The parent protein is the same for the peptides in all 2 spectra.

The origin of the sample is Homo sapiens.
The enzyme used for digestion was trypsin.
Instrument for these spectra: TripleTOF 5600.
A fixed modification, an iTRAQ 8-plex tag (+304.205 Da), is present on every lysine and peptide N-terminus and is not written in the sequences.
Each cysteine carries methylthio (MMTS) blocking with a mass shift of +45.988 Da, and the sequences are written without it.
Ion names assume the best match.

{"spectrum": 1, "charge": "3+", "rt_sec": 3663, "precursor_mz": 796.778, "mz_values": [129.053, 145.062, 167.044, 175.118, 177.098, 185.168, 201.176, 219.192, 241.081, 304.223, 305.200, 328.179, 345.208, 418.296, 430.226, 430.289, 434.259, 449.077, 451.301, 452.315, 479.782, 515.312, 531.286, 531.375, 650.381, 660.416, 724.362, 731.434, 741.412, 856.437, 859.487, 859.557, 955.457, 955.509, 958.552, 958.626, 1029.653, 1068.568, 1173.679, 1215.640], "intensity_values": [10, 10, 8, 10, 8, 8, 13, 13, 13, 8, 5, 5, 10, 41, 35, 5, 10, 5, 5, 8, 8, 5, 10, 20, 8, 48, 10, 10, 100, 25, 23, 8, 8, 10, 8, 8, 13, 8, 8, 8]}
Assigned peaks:
175.12 → y1
741.41 → y6
856.44 → y7
955.51 → y8
1068.57 → y9
1215.64 → y10
418.30 → b1
531.38 → b2
660.42 → b3
1173.68 → b9
724.36 → y6-NH3
145.06 → internal SG
Call: LLEAQVASGFLVDPLNNQR
Estimated probability: 0.99

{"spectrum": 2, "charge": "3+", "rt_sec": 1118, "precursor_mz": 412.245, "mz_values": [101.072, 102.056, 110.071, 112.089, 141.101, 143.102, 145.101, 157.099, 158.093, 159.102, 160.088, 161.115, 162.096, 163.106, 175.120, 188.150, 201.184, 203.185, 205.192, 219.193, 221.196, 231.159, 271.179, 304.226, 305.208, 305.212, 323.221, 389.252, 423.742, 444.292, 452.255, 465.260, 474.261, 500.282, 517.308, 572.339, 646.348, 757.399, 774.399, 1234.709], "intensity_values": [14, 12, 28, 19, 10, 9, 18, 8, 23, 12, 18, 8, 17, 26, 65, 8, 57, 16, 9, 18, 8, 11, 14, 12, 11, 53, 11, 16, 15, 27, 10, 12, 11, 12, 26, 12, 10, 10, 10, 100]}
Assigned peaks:
175.12 → y1
389.25 → y3
517.31 → y4
646.35 → y5
774.40 → y6
231.16 → b1++
423.74 → b4++
474.26 → b5++
158.09 → y1-NH3
271.18 → y2-NH3
500.28 → y4-NH3
757.40 → y6-NH3
572.34 → b2-NH3
465.26 → b5-H2O++
1234.71 → precursor
101.07 → imm. Q
305.21 → intact tag
Call: RQEQTLR
Estimated probability: 0.99

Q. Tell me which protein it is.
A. Epiplakin (EPPK1, P58107).